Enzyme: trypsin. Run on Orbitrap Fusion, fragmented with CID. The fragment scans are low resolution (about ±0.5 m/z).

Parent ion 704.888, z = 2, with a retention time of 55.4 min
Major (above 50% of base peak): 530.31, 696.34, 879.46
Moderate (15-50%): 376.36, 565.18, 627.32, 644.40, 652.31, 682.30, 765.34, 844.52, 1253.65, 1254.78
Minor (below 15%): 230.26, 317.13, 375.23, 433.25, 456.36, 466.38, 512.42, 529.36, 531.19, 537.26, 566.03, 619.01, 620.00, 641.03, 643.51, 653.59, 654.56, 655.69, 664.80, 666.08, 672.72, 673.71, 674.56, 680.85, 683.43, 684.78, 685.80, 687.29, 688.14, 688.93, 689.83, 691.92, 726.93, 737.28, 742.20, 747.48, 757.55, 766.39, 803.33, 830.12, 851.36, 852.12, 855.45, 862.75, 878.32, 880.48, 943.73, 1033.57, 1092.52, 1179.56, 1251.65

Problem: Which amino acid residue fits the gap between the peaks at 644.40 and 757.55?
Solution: The spacing of 113.15 matches leucine or isoleucine (L/I), whose residue mass is 113.08.

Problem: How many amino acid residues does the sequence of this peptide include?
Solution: Residue count: 9.

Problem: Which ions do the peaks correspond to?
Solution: y1 +K[TMT6plex] at 376.36; y2 +G at 433.25; y3 +P at 530.31; y4 +N at 644.40; y5 +L at 757.55; y6 +S at 844.52; y7 +V at 943.73; y8 +C[Methylthio] at 1092.52; b1 +[TMT6plex]-S at 317.13; b2 +C[Methylthio] at 466.38; b3 +V at 565.18; b4 +S at 652.31; b5 +L at 765.34; b6 +N at 879.46; b8 +PG at 1033.57; y3-18 at 512.42; y4-17 at 627.32; b5-18 at 747.48; a3 at 537.26; a6 at 851.36; y3 M+1 at 531.19; b3 M+1 at 566.03; b5 M+1 at 766.39; b6 M+1 at 880.48

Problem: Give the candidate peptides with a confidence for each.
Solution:
#1 [TMT6plex]-SC[Methylthio]VSLNPGK[TMT6plex], 99%

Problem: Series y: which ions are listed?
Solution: y1, y2, y3, y4, y5, y6, y7 and y8.

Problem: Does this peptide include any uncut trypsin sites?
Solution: None present.

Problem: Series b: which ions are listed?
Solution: b1, b2, b3, b4, b5, b6 and b8.

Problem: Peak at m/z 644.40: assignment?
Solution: m/z 644.40 is assigned as y4, that is, the last 4 residues (NPGK), charge 1+.